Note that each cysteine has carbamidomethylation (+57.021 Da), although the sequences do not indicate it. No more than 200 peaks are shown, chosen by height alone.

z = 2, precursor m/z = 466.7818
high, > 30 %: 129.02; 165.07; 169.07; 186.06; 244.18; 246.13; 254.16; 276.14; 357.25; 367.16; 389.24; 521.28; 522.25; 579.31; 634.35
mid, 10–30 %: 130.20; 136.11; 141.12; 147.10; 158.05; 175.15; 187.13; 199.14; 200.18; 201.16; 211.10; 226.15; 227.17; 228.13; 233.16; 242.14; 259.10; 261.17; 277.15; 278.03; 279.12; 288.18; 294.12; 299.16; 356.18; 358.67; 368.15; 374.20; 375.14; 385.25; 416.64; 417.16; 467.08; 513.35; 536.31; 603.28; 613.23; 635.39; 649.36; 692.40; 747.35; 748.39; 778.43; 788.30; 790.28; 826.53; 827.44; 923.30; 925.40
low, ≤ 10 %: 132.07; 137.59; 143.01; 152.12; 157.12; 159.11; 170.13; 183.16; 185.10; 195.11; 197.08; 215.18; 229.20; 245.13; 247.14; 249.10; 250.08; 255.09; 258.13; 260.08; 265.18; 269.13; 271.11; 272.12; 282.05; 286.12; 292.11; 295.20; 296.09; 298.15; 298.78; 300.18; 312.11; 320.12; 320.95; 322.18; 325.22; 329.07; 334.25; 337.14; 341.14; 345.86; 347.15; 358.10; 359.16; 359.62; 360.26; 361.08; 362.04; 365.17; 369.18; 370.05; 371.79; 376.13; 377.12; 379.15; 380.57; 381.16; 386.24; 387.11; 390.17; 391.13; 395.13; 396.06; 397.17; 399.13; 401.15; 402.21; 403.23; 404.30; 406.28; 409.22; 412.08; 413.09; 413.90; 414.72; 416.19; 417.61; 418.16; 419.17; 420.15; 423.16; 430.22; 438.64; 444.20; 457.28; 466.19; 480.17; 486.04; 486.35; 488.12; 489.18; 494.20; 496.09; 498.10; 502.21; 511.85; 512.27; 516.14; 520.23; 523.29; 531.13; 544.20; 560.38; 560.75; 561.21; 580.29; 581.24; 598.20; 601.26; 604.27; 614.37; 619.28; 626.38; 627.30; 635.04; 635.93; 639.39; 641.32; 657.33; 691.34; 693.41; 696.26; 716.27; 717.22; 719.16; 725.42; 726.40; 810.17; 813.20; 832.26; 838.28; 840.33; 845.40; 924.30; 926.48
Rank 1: ANLIFQVK
Chance of being right: 0.99
Other candidates: none
Mods: none
Elemental formula: C44H73N11O11
Theoretical neutral mass: 931.5491 Da
Error: -0.1 ppm
Cleavages seen: 6 of 7
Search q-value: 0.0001
Source protein: L-threonylcarbamoyladenylate synthase (Tery_1643, Q115A7)
Precursor neutral mass: 931.549 Da
Order taken from the database: A1-N2
Assigned peaks: 147.10: y(1); 246.13: y(2); 374.20: y(3); 521.28: y(4); 261.17: y(4)^2; 634.35: y(5); 747.35: y(6); 186.06: b(2); 299.16: b(3); 129.02: y(1)-18; 356.18: y(3)-18; 169.07: b(2)-17; 158.05: a(2); 271.11: a(3); 522.25: y(4) iso1

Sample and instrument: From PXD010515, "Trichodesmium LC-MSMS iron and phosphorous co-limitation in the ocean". The specimen is from Trichodesmium erythraeum IMS101. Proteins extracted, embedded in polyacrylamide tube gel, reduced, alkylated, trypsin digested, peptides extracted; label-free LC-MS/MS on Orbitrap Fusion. The sample: strain: IMS101. The sample was digested using trypsin. Mass spectrometer used: Orbitrap Fusion. Fragment masses are of low resolution, good to about 0.5 m/z.